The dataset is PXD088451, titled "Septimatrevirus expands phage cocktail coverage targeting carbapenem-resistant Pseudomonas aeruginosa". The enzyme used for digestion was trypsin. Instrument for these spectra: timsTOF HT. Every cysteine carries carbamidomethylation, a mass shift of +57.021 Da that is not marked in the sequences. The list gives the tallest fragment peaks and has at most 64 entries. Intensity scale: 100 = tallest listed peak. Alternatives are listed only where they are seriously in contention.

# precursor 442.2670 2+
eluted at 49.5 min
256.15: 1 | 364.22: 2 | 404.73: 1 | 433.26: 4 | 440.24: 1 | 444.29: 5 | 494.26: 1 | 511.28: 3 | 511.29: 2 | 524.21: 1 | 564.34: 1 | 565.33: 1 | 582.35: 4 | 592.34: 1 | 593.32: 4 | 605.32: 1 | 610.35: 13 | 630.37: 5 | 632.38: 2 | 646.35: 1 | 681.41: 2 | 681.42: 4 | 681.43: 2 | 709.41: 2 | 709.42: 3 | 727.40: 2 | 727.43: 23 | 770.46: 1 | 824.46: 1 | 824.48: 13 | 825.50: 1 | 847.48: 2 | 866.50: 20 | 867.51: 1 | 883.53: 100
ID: RPWAVVR (confidence 99%)
Modified residues: none
Elemental formula: C41H66N14O8
Calculated mass: 882.5188 Da
Error: +0.7 ppm
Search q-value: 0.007
Protein: Capsid and scaffold protein (A0A6M4B771)
Position in protein: 372-378
Precursor neutral mass: 882.519 Da
Ion assignments: 444.29 -> y4, 630.37 -> y5, 727.43 -> y6, 364.22 -> y6++, 440.24 -> b3, 511.28 -> b4, 610.35 -> b5, 709.41 -> b6, 494.26 -> b4-NH3, 592.34 -> b5-H2O, 593.32 -> b5-NH3, 582.35 -> a5, 681.42 -> a6, 433.26 -> precursor-H2O++, 883.53 -> precursor